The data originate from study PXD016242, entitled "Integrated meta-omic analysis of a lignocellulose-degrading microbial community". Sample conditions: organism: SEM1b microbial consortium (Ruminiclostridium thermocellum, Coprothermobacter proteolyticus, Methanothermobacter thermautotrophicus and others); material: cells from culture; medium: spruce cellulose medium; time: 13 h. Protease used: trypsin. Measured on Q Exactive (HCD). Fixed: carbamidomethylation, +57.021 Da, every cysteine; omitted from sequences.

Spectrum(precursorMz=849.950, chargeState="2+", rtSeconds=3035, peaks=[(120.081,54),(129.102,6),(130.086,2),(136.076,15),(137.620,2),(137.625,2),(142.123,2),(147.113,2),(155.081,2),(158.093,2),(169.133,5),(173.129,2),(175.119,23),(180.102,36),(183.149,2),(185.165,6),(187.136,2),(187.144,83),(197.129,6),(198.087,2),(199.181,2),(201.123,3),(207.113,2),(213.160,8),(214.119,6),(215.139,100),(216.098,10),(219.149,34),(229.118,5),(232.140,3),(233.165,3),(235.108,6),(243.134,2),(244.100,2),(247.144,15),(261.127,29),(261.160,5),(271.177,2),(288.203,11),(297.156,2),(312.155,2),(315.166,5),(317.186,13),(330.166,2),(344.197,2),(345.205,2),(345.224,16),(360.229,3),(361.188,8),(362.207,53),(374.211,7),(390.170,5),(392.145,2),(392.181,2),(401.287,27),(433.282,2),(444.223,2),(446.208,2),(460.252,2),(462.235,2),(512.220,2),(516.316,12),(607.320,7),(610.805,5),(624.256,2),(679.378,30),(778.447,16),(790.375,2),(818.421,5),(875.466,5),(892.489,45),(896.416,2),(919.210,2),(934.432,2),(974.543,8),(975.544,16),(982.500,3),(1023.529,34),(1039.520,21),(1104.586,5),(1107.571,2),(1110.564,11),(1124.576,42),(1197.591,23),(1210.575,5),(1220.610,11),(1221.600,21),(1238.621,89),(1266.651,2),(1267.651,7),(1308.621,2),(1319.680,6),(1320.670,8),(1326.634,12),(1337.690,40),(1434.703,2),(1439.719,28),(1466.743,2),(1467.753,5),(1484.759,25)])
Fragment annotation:
| m/z | ion |
|---|---|
| 175.119 | y1 |
| 288.203 | y2 |
| 401.287 | y3 |
| 516.316 | y4 |
| 679.378 | y5 |
| 778.447 | y6 |
| 892.489 | y7 |
| 1023.529 | y8 |
| 1124.576 | y9 |
| 1238.621 | y10 |
| 1337.690 | y11 |
| 1484.759 | y12 |
| 215.139 | b2 |
| 362.207 | b3 |
| 158.093 | y1-NH3 |
| 271.177 | y2-NH3 |
| 875.466 | y7-NH3 |
| 1220.610 | y10-H2O |
| 1221.600 | y10-NH3 |
| 610.805 | y10-H2O^2 |
| 1319.680 | y11-H2O |
| 1320.670 | y11-NH3 |
| 1466.743 | y12-H2O |
| 197.129 | b2-H2O |
| 344.197 | b3-H2O |
| 790.375 | b7-NH3 |
| 187.144 | a2 |
| 198.087 | internal NT-H2O |
| 201.123 | internal DI-CO |
| 214.119 | internal VN |
| 216.098 | internal NT |
| 219.149 | internal FV-CO |
| 229.118 | internal DI |
| 233.165 | internal LF-CO |
| 247.144 | internal FV |
| 261.160 | internal LF |
| 297.156 | internal VNT-H2O |
| 315.166 | internal VNT |
| 360.229 | internal LFV |
| 361.188 | internal FVN |
| 392.181 | internal YDI |
| 446.208 | internal VNTM |
| 462.235 | internal FVNT |
| 120.081 | imm F |
| 136.076 | imm Y |
Match: TLFVNTMNVYDIIR 99%
Modifications: none
Elemental formula: C77H123N19O22S
Share of listed intensity explained: 71%
Residues the ladder does not order: T1-L2
Probably co-isolated: IM(ox)LESAGFEVFDLGR, charge 2, m/z 850.42; its peaks: y2 232.140, b2 261.127, y3 345.224, b3 374.211, y4 460.252, y5 607.320, y8 982.500, y9 1039.520, y10 1110.564, y11 1197.591, y12 1326.634, y13 1439.719